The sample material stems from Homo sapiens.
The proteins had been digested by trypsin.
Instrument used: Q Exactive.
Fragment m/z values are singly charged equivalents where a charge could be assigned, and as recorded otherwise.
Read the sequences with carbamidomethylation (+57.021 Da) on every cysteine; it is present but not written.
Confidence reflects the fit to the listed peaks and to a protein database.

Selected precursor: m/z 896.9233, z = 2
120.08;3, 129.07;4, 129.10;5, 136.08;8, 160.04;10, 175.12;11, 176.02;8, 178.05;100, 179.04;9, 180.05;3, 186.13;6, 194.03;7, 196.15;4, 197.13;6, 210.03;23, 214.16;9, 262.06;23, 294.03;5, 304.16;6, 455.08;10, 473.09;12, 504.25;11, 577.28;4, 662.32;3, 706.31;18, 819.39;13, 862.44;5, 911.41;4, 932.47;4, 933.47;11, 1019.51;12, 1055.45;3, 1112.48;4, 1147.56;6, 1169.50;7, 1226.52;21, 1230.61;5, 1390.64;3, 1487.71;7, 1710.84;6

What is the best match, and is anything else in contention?
QIEQM(ox)QSLISDAEER (confidence 99%)

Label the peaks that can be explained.
m/z 706.31: y6
m/z 819.39: y7
m/z 1019.51: y9
m/z 504.25: y4
m/z 175.12: y1
m/z 214.16: a2
m/z 1487.71: y13-64
m/z 1147.56: y10
m/z 304.16: y2
m/z 1230.61: y11-64
m/z 932.47: y8

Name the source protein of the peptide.
Keratin, type II cytoskeletal 1b (KRT77, Q7Z794), residues 402 to 416.

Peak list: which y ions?
y1, y2, y4, y6, y7, y8, y9 and y10.